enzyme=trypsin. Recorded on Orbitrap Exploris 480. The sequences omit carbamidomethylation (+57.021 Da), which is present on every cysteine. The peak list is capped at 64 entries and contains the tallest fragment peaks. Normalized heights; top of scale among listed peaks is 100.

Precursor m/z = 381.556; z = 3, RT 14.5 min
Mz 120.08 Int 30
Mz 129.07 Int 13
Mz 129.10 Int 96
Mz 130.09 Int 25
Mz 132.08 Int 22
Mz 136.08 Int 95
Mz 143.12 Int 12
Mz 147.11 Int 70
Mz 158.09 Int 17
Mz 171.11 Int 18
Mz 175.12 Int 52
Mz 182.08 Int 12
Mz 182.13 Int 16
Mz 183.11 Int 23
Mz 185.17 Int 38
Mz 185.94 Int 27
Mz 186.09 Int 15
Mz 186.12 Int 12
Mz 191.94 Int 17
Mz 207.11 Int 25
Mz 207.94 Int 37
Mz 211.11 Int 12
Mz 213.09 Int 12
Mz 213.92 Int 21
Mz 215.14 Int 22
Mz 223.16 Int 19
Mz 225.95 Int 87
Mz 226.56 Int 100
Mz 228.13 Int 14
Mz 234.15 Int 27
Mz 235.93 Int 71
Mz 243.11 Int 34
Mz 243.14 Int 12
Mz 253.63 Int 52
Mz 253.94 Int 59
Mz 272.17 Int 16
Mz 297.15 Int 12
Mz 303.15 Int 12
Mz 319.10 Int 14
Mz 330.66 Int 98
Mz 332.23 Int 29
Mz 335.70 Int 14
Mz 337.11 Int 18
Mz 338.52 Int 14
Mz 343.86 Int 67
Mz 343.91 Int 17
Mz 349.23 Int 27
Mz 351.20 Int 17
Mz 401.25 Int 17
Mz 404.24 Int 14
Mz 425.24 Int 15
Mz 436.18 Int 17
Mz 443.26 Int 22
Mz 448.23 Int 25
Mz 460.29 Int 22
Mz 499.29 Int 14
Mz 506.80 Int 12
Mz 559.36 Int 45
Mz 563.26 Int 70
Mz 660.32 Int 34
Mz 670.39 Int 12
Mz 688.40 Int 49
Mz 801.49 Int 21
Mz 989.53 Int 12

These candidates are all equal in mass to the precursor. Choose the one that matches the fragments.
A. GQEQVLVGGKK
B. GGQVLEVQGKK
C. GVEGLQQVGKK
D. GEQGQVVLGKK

(B)

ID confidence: very strong
Ion assignments: y1-18 = 129.10; y1 = 147.11; y6 = 688.40; y5 = 559.36; b3 = 243.11; y3 = 332.23; y1-17 = 130.09; y4-17 = 443.26; y4 = 460.29; y7 = 801.49; y7^2 = 401.25; y6-18^2 = 335.70; y6-18 = 670.39